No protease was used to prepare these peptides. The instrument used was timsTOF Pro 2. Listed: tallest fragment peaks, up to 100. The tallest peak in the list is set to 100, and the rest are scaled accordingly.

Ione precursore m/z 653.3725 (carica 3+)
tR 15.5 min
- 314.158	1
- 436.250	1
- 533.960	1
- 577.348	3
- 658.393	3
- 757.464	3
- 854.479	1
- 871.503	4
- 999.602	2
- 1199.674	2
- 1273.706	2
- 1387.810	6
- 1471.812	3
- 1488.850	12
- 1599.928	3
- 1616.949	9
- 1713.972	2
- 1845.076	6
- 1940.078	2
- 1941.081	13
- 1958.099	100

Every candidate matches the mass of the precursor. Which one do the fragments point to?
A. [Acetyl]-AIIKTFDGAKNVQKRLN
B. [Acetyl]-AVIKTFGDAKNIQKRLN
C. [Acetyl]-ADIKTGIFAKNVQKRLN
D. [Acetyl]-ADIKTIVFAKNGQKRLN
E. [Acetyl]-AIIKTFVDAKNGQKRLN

C, [Acetyl]-ADIKTGIFAKNVQKRLN. The b and y ions that match come to 6 for A, 3 for B, 9 for C, 5 for D and 2 for E.

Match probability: 0.99
Ion assignments:
* 436.250 = y(7)++
* 577.348 = y(15)+++
* 658.393 = y(5)
* 757.464 = y(6)
* 854.479 = y(7)-NH3
* 871.503 = y(7)
* 999.602 = y(8)
* 1387.810 = y(12)
* 1471.812 = y(13)-NH3
* 1488.850 = y(13)
* 1599.928 = y(14)-NH3
* 1616.949 = y(14)
* 1845.076 = y(16)
* 1958.099 = parent